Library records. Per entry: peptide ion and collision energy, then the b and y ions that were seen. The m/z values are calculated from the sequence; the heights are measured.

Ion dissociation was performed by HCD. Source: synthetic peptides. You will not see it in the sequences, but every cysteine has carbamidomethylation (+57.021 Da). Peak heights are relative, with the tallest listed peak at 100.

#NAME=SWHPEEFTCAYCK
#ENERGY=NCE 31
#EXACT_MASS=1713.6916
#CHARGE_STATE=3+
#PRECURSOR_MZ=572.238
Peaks
147.113  14 "y1",
271.126  4 "y4++",
274.119  7 "b2",
307.143  71 "y2",
319.140  2 "b5++",
351.141  21 "y5++",
383.661  8 "b6++",
401.665  11 "y6++",
411.178  73 "b3",
457.196  6 "b7++",
470.207  65 "y3",
475.199  15 "y7++",
507.719  9 "b8++",
508.230  4 "b4",
541.244  81 "y4",
587.735  2 "b9++",
623.253  1 "b10++",
637.273  13 "b5",
652.768  2 "y10++",
701.275  100 "y5",
721.297  3 "y11++",
766.315  61 "b6",
802.322  42 "y6",
913.384  35 "b7",
949.391  5 "y7",
1014.432  7 "b8",
1078.433  2 "y8",
1245.499  2 "b10",
1304.529  1 "y10"

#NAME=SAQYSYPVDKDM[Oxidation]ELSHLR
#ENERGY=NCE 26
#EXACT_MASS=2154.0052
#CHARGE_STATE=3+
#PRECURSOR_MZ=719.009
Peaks
159.076  16 "b2",
175.119  2 "y1",
287.135  27 "b3",
288.203  2 "y2",
425.262  2 "y3",
450.198  12 "b4",
512.294  5 "y4",
537.230  7 "b5",
572.793  3 "y9++",
625.378  4 "y5",
630.306  5 "y10++",
679.840  3 "y11++",
700.294  3 "b6",
728.367  100 "y12++",
754.421  2 "y6",
809.898  40 "y13++",
853.414  71 "y14++",
901.456  2 "y7",
934.946  75 "y15++",
990.954  12 "b17++",
998.975  10 "y16++",
1016.483  2 "y8",
1144.578  2 "y9",
1259.605  1 "y10"

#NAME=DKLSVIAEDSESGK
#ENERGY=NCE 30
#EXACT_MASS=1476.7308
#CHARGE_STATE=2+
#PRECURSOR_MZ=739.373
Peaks
147.113  7 "y1",
204.134  10 "y2",
244.129  57 "b2",
291.166  27 "y3",
357.213  60 "b3",
444.245  20 "b4",
507.241  20 "y5",
543.314  30 "b5",
622.268  20 "y6",
656.398  17 "b6",
681.859  30 "y13++",
751.310  30 "y7",
822.348  77 "y8",
935.432  100 "y9",
1034.500  33 "y10",
1121.532  100 "y11",
1234.616  40 "y12"

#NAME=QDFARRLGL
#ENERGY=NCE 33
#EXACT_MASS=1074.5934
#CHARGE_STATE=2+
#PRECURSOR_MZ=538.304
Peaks
132.102  4 "y1",
189.123  7 "y2",
244.093  6 "b2",
302.207  1 "y3",
343.227  2 "y6++",
387.704  8 "b6++",
391.161  2 "b3",
416.761  100 "y7++",
444.246  2 "b7++",
458.309  8 "y4",
472.757  16 "b8++",
474.275  4 "y8++",
618.299  2 "b5"

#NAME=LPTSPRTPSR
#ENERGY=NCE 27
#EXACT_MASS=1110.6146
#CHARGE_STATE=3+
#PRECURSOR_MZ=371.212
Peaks
175.119  3 "y1",
211.144  1 "b2",
357.206  3 "y6++",
400.722  11 "y7++",
451.246  50 "y8++",
460.251  1 "y4",
499.773  100 "y9++"

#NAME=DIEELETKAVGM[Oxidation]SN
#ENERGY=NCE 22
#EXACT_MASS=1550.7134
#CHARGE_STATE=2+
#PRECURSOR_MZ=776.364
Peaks
133.061  10 "y1",
220.093  48 "y2",
229.118  19 "b2",
358.161  19 "b3",
367.128  15 "y3",
424.150  88 "y4",
487.203  42 "b4",
523.218  25 "y5",
593.304  4 "b11++",
594.255  14 "y6",
600.288  27 "b5",
662.308  17 "y12++",
666.821  11 "b12++",
710.337  28 "b13++",
722.350  17 "y7",
729.330  19 "b6",
823.398  38 "y8",
830.378  16 "b7",
952.440  49 "y9",
958.473  5 "b8",
1029.510  27 "b9",
1065.525  25 "y10",
1128.578  100 "b10",
1185.600  8 "b11",
1194.567  13 "y11",
1323.610  4 "y12",
1332.635  12 "b12"

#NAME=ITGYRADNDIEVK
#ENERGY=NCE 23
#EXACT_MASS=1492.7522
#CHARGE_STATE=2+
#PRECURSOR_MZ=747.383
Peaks
147.113  35 "y1",
215.139  12 "b2",
246.181  96 "y2",
375.224  20 "y3",
488.308  61 "y4",
503.733  16 "b9++",
560.275  11 "b10++",
624.796  48 "b11++",
674.331  15 "b12++",
690.841  15 "y12++",
717.378  22 "y6",
777.389  33 "b7",
1006.459  73 "b9",
1119.543  24 "b10",
1248.585  100 "b11",
1347.654  43 "b12"

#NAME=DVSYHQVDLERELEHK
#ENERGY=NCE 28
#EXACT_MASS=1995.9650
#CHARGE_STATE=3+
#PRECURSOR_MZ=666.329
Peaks
147.113  48 "y1",
215.103  44 "b2",
284.172  38 "y2",
302.135  24 "b3",
526.298  6 "y4",
527.288  51 "y8++",
602.257  11 "b5",
698.365  41 "y11++",
736.344  11 "b12++",
766.894  76 "y12++",
848.426  21 "y13++",
857.408  48 "b14++",
891.942  100 "y14++",
925.937  32 "b15++",
944.411  16 "b8"

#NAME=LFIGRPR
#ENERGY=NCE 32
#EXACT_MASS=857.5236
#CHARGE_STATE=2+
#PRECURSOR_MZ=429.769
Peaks
175.119  26 "y1",
243.151  8 "y4++",
261.160  70 "b2",
272.172  34 "y2",
299.693  37 "y5++",
373.227  100 "y6++",
374.244  2 "b3",
428.273  3 "y3",
485.294  51 "y4",
587.366  11 "b5",
598.378  82 "y5",
684.419  6 "b6",
745.447  34 "y6"

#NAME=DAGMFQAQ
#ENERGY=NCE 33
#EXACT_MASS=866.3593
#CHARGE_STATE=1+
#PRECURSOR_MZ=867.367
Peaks
147.076  27 "y1",
187.071  12 "b2",
218.114  21 "y2",
244.093  100 "b3",
346.172  5 "y3",
375.133  39 "b4",
493.241  5 "y4",
522.202  13 "b5",
650.260  4 "b6",
721.297  4 "b7"

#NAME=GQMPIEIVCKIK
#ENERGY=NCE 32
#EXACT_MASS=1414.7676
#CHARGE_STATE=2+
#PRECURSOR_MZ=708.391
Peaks
147.113  6 "y1",
186.087  100 "b2",
260.197  3 "y2",
317.128  8 "b3",
388.292  4 "y3",
414.181  1 "b4",
501.804  3 "y8++",
548.323  15 "y4",
550.331  53 "y9++",
615.851  17 "y10++",
647.391  14 "y5",
760.475  13 "y6",
889.518  28 "y7",
1002.602  12 "y8",
1099.654  56 "y9",
1230.695  9 "y10"

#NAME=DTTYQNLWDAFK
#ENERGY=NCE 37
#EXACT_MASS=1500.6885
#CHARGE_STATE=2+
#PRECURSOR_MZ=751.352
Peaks
147.113  63 "y1",
217.082  32 "b2",
294.181  78 "y2",
318.130  21 "b3",
365.218  92 "y3",
480.245  98 "y4",
666.325  100 "y5",
779.409  43 "y6",
893.452  71 "y7",
1021.510  36 "y8",
1184.573  22 "y9",
1285.621  10 "y10"

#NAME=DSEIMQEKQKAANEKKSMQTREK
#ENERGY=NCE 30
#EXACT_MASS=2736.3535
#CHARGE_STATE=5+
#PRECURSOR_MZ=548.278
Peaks
147.113  5 "y1",
203.066  41 "b2",
332.109  24 "b3",
379.213  4 "y9+++",
396.705  3 "y6++",
440.221  9 "y7++",
483.921  5 "y12+++",
504.269  41 "y8++",
507.600  13 "y13+++",
533.304  11 "y4",
550.298  8 "y14+++",
568.316  15 "y9++",
592.984  5 "y15+++",
632.838  7 "y10++",
635.683  13 "y16+++",
661.363  12 "y5",
678.697  31 "y17+++",
689.859  17 "y11++",
721.383  49 "y18+++",
725.378  28 "y12++",
760.896  31 "y13++",
765.063  100 "y19+++",
792.403  4 "y6",
802.758  8 "y20+++",
824.944  8 "y14++",
879.435  17 "y7",
953.020  3 "y16++",
1007.530  7 "y8"